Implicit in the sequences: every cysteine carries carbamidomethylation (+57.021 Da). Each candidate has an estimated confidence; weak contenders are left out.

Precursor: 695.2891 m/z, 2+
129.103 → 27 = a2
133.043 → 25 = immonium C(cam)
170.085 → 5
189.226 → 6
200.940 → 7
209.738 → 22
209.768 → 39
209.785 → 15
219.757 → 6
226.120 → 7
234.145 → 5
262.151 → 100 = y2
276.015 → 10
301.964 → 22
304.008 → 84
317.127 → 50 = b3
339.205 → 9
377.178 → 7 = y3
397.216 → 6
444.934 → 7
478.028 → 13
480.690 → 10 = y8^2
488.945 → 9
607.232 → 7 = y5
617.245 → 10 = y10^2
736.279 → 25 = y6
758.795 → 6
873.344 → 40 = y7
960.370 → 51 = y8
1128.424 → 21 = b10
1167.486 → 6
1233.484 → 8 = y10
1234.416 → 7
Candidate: GVCLSHEDDDSR [firm, 99%]
Calculated mass: 1388.5627 Da
Precursor mass error: +0.7 ppm
Backbone bonds with an ion: 8 of 11
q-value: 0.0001
Order not shown by the fragments: G1-V2, S11-R12

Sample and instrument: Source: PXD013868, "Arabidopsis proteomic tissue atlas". Sample species: Arabidopsis thaliana. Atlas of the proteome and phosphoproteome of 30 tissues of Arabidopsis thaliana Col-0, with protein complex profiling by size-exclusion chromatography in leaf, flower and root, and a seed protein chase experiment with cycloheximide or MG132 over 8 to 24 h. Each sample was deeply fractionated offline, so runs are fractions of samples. Conditions of this sample: strain: Columbia-0; genotype: wild type. The peptides result from digestion with trypsin. Which instrument and fragmentation? Q Exactive HF and HCD.